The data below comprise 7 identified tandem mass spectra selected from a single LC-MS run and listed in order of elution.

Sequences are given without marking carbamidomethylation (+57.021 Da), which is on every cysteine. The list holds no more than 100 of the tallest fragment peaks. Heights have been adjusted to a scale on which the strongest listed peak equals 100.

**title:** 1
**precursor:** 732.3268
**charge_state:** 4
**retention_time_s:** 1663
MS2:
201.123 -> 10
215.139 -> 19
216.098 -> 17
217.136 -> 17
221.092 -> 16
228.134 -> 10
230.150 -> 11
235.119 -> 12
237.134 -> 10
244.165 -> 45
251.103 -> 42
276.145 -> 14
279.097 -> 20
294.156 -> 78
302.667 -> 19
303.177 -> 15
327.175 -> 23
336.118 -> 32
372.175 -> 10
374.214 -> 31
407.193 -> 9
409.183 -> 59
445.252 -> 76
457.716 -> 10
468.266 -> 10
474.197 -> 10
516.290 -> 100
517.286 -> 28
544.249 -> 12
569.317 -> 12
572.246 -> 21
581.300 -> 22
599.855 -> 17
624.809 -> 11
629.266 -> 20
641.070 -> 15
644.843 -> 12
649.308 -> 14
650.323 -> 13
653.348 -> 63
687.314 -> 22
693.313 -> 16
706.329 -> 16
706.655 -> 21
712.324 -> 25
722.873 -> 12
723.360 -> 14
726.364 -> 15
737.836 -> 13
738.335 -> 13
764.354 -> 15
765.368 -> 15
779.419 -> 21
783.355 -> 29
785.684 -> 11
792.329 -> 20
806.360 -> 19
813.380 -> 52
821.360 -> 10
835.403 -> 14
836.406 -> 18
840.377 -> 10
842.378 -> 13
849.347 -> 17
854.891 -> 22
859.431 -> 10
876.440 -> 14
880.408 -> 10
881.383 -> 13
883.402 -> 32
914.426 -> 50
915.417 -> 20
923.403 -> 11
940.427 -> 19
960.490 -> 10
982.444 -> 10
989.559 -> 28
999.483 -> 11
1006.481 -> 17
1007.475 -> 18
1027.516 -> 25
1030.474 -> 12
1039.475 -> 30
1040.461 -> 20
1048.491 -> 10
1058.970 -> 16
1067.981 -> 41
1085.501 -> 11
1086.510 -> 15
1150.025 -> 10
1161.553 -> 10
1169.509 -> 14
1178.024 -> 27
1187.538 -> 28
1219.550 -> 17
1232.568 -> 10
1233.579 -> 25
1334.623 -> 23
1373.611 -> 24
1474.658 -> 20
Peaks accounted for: 303.177 is y3 | 374.214 is y4 | 445.252 is y5 | 516.290 is y6 | 653.348 is y7 | 327.175 is y7++ | 813.380 is y8 | 407.193 is y8++ | 914.426 is y9 | 457.716 is y9++ | 1027.516 is y10 | 1187.538 is y11 | 1373.611 is y12 | 687.314 is y12++ | 1474.658 is y13 | 737.836 is y13++ | 806.360 is y14++ | 854.891 is y15++ | 883.402 is y16++ | 940.427 is y17++ | 1039.475 is y19++ | 693.313 is y19+++ | 1067.981 is y20++ | 712.324 is y20+++ | 1178.024 is y22++ | 785.684 is y22+++ | 294.156 is b3 | 409.183 is b4 | 572.246 is b5 | 629.266 is b6 | 792.329 is b7 | 849.347 is b8 | 982.444 is y18-NH3++ | 1030.474 is y19-H2O++ | 1058.970 is y20-H2O++ | 276.145 is b3-H2O | 544.249 is a5 | 821.360 is a8 | 215.139 is internal LT | 216.098 is internal TN | 221.092 is internal YG | 235.119 is internal PH | 237.134 is internal HV | 251.103 is internal DY-CO | 279.097 is internal DY | 336.118 is internal DYG | 738.335 is y13++ 13C
Call: GHVDYGYGPTNGPHTWCLTCHAAAGAR
Reliability: 99%
Also possible: none
Bonds covered: 21 of 26
Stretches of unproven order: G1-V3, P9-T10, G25-R27

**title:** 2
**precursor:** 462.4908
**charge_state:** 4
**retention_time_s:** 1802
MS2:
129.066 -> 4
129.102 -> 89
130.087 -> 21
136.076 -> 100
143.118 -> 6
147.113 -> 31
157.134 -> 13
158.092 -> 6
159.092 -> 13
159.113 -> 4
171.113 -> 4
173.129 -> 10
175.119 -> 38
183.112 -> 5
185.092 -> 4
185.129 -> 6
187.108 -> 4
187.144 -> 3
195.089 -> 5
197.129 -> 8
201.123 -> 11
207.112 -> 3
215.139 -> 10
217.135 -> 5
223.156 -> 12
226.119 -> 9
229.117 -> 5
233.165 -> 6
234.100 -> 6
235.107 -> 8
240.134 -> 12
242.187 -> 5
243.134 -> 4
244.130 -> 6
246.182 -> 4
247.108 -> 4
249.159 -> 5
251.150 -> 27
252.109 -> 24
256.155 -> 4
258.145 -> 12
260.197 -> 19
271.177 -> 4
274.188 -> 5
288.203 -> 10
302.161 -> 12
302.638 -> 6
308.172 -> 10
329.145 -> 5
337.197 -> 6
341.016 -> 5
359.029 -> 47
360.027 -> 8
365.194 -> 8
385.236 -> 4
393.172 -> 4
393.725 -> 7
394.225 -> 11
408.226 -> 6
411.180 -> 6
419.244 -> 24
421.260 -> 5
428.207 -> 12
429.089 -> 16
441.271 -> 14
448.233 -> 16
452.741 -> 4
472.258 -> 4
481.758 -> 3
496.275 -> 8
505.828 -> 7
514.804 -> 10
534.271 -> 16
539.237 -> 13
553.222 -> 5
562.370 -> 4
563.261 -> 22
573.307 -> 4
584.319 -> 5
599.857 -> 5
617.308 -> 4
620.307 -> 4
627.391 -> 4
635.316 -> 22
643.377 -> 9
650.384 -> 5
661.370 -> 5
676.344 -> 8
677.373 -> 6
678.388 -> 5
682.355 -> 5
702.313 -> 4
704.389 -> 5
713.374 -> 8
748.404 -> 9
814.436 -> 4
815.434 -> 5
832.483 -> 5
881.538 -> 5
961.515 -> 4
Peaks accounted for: 147.113 is y1 | 260.197 is y2 | 704.389 is y6 | 832.483 is y7 | 961.515 is y8 | 251.150 is b2 | 411.180 is b3 | 539.237 is b4 | 702.313 is b5 | 129.102 is y1-H2O | 130.087 is y1-NH3 | 242.187 is y2-H2O | 408.226 is y7-NH3++ | 472.258 is y8-H2O++ | 393.172 is b3-H2O | 223.156 is a2 | 136.076 is imm. Y
Call: HLCQYAIEKDLTDIK
Reliability: 99%
Also possible: none
Bonds covered: 9 of 14
Stretches of unproven order: H1-L2, A6-I7, D10-D13

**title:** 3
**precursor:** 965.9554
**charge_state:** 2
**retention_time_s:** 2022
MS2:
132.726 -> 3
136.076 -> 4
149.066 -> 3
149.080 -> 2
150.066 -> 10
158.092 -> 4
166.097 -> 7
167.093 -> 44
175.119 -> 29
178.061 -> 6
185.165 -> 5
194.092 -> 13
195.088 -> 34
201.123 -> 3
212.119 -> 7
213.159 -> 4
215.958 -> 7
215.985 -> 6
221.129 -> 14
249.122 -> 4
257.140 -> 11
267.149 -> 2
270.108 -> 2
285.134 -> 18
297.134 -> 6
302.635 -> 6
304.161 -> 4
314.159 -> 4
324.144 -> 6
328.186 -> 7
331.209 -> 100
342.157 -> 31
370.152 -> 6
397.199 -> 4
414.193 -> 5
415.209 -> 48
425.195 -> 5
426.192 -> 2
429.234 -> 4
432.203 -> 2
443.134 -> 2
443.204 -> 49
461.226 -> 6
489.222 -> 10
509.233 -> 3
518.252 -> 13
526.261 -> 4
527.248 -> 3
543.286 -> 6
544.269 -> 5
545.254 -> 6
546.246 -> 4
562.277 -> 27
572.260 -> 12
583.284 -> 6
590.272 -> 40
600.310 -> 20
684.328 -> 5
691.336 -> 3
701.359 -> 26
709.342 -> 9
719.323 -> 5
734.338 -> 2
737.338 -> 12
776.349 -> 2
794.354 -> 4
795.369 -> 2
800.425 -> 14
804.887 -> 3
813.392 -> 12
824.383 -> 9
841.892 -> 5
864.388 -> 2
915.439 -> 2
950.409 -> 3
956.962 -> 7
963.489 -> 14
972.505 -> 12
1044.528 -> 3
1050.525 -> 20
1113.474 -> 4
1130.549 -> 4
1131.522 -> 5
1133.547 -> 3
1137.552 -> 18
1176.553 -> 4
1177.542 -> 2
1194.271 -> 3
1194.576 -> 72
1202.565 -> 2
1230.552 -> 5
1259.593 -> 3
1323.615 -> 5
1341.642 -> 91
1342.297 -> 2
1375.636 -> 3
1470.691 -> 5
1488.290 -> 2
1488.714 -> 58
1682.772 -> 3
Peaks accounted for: 175.119 is y1 | 331.209 is y3 | 543.286 is y5 | 600.310 is y6 | 701.359 is y7 | 800.425 is y8 | 963.489 is y9 | 1050.525 is y10 | 1137.552 is y11 | 1194.576 is y12 | 1341.642 is y13 | 1488.714 is y14 | 813.392 is y15++ | 1682.772 is y16 | 841.892 is y16++ | 915.439 is y17++ | 249.122 is b2 | 443.204 is b4 | 590.272 is b5 | 737.338 is b6 | 794.354 is b7 | 1230.552 is b11 | 158.092 is y1-NH3 | 526.261 is y5-NH3 | 583.284 is y6-NH3 | 684.328 is y7-NH3 | 1176.553 is y12-H2O | 1177.542 is y12-NH3 | 1323.615 is y13-H2O | 1470.691 is y14-H2O | 425.195 is b4-H2O | 572.260 is b5-H2O | 719.323 is b6-H2O | 776.349 is b7-H2O | 950.409 is b9-H2O | 1113.474 is b10-H2O | 734.338 is b14-H2O++ | 221.129 is a2 | 415.209 is a4 | 562.277 is a5 | 709.342 is a6 | 1202.565 is a11 | 956.962 is prec-H2O++ | 167.093 is internal GH-CO | 195.088 is internal GH | 201.123 is internal VT | 257.140 is internal HF-CO | 270.108 is internal GPD | 285.134 is internal HF | 342.157 is internal FGH | 432.203 is internal HFF | 489.222 is internal FGHF | 136.076 is imm. Y
Call: TFGHFFGSSYVTGPDGVR
Reliability: 99%
Also possible: none
Bonds covered: 15 of 17
Stretches of unproven order: P14-D15, G16-V17

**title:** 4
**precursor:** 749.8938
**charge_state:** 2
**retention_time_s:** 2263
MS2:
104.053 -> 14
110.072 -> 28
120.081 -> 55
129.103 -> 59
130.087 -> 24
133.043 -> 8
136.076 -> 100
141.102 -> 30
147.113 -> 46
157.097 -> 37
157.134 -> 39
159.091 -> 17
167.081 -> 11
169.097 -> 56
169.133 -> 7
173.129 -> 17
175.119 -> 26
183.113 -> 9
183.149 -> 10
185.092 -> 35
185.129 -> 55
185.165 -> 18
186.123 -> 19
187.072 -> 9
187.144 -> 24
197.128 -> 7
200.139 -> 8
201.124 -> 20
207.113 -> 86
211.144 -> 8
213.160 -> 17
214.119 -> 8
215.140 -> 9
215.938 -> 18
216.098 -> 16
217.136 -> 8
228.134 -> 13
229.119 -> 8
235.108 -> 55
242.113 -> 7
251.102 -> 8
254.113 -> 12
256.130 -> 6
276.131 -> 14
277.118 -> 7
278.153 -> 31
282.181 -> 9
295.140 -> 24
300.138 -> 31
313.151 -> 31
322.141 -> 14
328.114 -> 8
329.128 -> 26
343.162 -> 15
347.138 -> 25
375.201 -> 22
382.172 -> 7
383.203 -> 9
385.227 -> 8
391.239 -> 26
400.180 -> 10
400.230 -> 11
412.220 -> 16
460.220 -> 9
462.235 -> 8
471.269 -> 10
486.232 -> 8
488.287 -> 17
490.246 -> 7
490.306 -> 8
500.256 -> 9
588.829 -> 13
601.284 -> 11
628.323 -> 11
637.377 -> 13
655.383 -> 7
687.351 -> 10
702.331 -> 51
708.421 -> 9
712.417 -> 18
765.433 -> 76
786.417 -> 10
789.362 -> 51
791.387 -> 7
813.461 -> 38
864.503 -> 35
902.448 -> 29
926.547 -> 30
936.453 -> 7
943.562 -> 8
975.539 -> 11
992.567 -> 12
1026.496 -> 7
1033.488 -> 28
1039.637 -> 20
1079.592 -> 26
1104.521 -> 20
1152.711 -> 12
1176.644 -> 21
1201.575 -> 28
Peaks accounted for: 147.113 is y1 | 490.246 is y4 | 702.331 is y6 | 789.362 is y7 | 902.448 is y8 | 1033.488 is y9 | 1104.521 is y10 | 1201.575 is y11 | 185.129 is b2 | 129.103 is y1-H2O | 130.087 is y1-NH3 | 157.134 is a2 | 104.053 is imm. M
Call: ALLPAMLSPDDVEK
Reliability: 99%
Also possible: none
Bonds covered: 9 of 13
Stretches of unproven order: A1-L2, P9-D10, D11-E13
Probable second peptide in the scan: AYSPSQVGAFVLMK (2+), giving 235.108 is b2 | 278.153 is y2 | 322.141 is b3 | 391.239 is y3 | 490.306 is y4 | 637.377 is y5 | 765.433 is y7 | 864.503 is y8 | 1079.592 is y10 | 1176.644 is y11

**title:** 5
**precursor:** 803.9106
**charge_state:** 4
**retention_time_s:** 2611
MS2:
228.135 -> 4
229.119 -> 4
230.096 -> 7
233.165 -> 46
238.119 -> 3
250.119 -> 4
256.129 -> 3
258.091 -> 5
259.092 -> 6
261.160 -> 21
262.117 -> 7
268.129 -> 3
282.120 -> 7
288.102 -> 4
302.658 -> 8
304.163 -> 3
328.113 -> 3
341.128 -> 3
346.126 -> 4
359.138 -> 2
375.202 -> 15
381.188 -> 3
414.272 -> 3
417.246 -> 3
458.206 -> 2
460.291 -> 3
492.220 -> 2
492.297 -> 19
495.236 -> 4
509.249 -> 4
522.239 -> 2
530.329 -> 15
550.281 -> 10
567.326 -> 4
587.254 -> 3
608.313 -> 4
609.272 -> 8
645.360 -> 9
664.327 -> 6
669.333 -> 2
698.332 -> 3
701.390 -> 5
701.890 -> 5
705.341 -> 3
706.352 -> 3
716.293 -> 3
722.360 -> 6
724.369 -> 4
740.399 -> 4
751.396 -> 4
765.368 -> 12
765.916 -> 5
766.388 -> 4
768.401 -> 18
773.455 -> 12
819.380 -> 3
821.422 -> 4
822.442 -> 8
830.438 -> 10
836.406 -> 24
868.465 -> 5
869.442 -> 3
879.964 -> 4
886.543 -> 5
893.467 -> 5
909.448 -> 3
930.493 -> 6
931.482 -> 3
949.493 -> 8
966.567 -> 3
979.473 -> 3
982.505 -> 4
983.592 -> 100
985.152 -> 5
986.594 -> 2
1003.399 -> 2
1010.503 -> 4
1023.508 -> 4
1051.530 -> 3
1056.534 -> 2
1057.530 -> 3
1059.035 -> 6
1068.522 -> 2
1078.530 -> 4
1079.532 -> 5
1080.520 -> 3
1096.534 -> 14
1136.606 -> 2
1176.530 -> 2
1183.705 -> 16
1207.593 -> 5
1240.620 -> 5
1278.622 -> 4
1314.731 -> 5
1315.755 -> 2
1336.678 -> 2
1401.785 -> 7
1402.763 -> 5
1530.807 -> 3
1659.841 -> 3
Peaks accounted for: 304.163 is y2 | 417.246 is y3 | 530.329 is y4 | 645.360 is y5 | 773.455 is y6 | 886.543 is y7 | 983.592 is y8 | 492.297 is y8++ | 1183.705 is y10 | 1314.731 is y11 | 1401.785 is y12 | 701.390 is y12++ | 1530.807 is y13 | 765.916 is y13++ | 1659.841 is y14 | 830.438 is y14++ | 879.964 is y15++ | 930.493 is y16++ | 1010.503 is y17++ | 1059.035 is y18++ | 706.352 is y18+++ | 261.160 is b2 | 375.202 is b3 | 868.465 is b8 | 982.505 is b9 | 1096.534 is b10 | 966.567 is y8-NH3 | 821.422 is y14-H2O++ | 751.396 is b7-H2O | 1078.530 is b10-H2O | 1079.532 is b10-NH3 | 233.165 is a2 | 228.135 is internal NI | 229.119 is internal VE | 230.096 is internal PC-CO | 258.091 is internal PC | 259.092 is internal EE | 262.117 is internal FN | 282.120 is internal SGH | 328.113 is internal EES-H2O | 341.128 is internal PCT-H2O | 346.126 is internal EES | 359.138 is internal PCT | 381.188 is internal SGHV | 458.206 is internal PCTV | 716.293 is internal PCTVEE | 701.890 is y12++ 13C
Call: LFNISGHVNNPCTVEESMSIPLKDLIER
Reliability: 99%
Also possible: none
Bonds covered: 20 of 27
Stretches of unproven order: L1-F2, I4-V8, S19-I20, E27-R28

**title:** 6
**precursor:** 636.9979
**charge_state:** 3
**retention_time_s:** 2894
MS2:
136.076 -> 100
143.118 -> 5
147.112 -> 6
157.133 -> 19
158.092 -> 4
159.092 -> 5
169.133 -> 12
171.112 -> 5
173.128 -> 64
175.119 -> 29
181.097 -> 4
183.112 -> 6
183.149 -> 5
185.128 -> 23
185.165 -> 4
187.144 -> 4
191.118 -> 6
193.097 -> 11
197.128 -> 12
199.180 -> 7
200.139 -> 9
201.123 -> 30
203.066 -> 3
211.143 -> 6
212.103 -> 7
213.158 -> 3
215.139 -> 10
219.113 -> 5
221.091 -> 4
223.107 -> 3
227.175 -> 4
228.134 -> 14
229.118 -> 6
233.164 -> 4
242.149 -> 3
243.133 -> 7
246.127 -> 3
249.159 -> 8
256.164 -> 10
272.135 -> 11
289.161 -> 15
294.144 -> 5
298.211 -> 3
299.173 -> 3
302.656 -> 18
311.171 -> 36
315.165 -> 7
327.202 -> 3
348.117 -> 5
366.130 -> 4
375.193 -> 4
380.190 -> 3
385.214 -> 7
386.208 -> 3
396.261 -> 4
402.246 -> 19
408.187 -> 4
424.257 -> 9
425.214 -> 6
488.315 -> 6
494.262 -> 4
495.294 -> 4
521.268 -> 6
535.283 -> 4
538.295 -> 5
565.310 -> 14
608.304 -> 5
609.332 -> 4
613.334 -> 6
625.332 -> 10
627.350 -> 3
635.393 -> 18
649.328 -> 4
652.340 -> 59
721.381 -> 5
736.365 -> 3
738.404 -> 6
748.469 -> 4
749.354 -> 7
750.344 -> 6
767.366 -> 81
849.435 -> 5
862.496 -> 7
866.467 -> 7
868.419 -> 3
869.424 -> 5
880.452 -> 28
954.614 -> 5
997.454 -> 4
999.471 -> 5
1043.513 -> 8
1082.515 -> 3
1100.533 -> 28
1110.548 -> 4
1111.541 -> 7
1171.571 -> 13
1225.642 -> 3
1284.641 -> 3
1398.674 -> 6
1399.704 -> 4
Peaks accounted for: 175.119 is y1 | 289.161 is y2 | 402.246 is y3 | 565.310 is y4 | 652.340 is y5 | 767.366 is y6 | 880.452 is y7 | 1043.513 is y8 | 1100.533 is y9 | 1171.571 is y10 | 201.123 is b2 | 315.165 is b3 | 625.332 is b6 | 866.467 is b9 | 158.092 is y1-NH3 | 272.135 is y2-NH3 | 385.214 is y3-NH3 | 749.354 is y6-H2O | 750.344 is y6-NH3 | 1082.515 is y9-H2O | 183.112 is b2-H2O | 494.262 is b5-NH3 | 608.304 is b6-NH3 | 721.381 is b7-NH3 | 173.128 is a2 | 157.133 is internal LA-CO | 169.133 is internal PV-CO | 185.128 is internal LA | 193.097 is internal GY-CO | 197.128 is internal PV | 200.139 is internal LN-CO | 203.066 is internal DS | 212.103 is internal NP | 221.091 is internal GY | 228.134 is internal LN | 229.118 is internal ID | 242.149 is internal LAG | 299.173 is internal NLA | 311.171 is internal NPV | 327.202 is internal VNL | 348.117 is internal DSY-H2O | 366.130 is internal DSY | 424.257 is internal LNPV | 425.214 is internal NPVN | 495.294 is internal PVNLA | 136.076 is imm. Y
Call: SLNPVNLAGYIDSYINR
Reliability: 99%
Also possible: none
Bonds covered: 13 of 16
Stretches of unproven order: S1-L2, P4-N6

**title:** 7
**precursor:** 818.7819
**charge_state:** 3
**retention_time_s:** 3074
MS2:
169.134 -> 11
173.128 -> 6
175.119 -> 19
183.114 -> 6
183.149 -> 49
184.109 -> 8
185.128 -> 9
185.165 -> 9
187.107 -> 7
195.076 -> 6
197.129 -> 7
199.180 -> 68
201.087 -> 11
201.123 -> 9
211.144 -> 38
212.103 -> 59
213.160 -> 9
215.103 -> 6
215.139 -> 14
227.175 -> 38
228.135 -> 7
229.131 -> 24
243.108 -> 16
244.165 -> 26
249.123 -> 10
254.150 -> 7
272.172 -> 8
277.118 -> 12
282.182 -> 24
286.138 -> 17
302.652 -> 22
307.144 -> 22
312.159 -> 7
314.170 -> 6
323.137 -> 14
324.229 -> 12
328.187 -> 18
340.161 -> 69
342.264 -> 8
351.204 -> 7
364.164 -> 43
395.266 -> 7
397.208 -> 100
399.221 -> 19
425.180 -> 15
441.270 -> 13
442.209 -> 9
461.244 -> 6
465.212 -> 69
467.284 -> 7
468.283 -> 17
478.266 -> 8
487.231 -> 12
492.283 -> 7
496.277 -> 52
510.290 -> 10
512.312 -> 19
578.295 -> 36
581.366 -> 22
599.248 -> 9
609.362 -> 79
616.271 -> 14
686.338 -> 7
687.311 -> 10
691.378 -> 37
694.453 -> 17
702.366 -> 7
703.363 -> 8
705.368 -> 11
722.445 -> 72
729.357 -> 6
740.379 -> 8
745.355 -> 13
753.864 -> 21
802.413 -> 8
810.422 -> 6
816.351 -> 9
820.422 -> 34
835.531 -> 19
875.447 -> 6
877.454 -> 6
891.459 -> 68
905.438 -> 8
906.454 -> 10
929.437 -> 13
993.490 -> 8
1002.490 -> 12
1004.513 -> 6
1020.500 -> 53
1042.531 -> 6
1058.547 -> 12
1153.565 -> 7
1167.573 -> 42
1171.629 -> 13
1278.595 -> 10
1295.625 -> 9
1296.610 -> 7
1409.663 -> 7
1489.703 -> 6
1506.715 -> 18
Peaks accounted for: 307.144 is y2 | 364.164 is y3 | 465.212 is y4 | 578.295 is y5 | 691.378 is y6 | 820.422 is y7 | 891.459 is y8 | 1020.500 is y9 | 1167.573 is y10 | 1295.625 is y11 | 1409.663 is y12 | 1506.715 is y13 | 753.864 is y13++ | 227.175 is b2 | 324.229 is b3 | 722.445 is b7 | 835.531 is b8 | 802.413 is y7-H2O | 1002.490 is y9-H2O | 1278.595 is y11-NH3 | 1489.703 is y13-NH3 | 745.355 is y13-NH3++ | 199.180 is a2 | 694.453 is a7 | 282.182 is internal PIA | 286.138 is internal ADV | 314.170 is internal AEL | 328.187 is internal DVL | 340.161 is internal PNQ | 395.266 is internal LPIA | 397.208 is internal PIAD | 399.221 is internal IADV | 441.270 is internal DVLL | 487.231 is internal PNQF | 496.277 is internal PIADV | 609.362 is internal PIADVL | 616.271 is internal PNQFE | 687.311 is internal PNQFEA
Call: ILPIADVLLPNQFEAELLTGCK
Reliability: 99%
Also possible: none
Bonds covered: 16 of 21
Stretches of unproven order: I4-V7, C21-K22

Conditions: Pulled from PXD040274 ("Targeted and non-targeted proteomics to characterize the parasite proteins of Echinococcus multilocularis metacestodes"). Derived from Echinococcus multilocularis. Conditions of this sample: material: metacestode vesicle tissue; method: nanoLC C18, Q Exactive, data-dependent label-free. enzyme=trypsin. Ions fragmented via HCD.